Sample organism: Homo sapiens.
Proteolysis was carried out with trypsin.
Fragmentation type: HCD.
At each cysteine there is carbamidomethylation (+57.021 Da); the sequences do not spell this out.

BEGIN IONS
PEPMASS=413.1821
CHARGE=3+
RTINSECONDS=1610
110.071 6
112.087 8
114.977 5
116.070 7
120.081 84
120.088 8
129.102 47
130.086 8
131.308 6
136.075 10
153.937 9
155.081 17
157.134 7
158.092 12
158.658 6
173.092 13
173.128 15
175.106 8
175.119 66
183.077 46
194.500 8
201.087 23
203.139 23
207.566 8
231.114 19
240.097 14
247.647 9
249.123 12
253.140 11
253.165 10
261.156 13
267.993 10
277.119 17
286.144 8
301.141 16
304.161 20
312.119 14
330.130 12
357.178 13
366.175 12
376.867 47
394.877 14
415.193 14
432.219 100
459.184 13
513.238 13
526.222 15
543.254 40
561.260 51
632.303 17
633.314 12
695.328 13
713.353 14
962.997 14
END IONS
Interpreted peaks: 175.119 is y1, 304.161 is y2, 432.219 is y3, 561.260 is y4, 632.303 is y5, 201.087 is b2, 330.130 is b3, 158.092 is y1-17, 415.193 is y3-17, 543.254 is y4-18, 183.077 is b2-18, 312.119 is b3-18, 459.184 is b4-18, 173.092 is a2, 249.123 is internal-EF-28, 277.119 is internal-EF, 112.087 is imm(R-17), 120.081 is imm(F)
Peptide matches:
* EAEFEAEQER	very high
Error: -1.1 ppm; Matched intensity: 54%; Bond coverage: 7 of 9; Protein: Cilia- and flagella-associated protein 45 (CFAP45, Q9UL16); Position in protein: 351-360; Species: Homo sapiens; Measured neutral mass: 1236.524 Da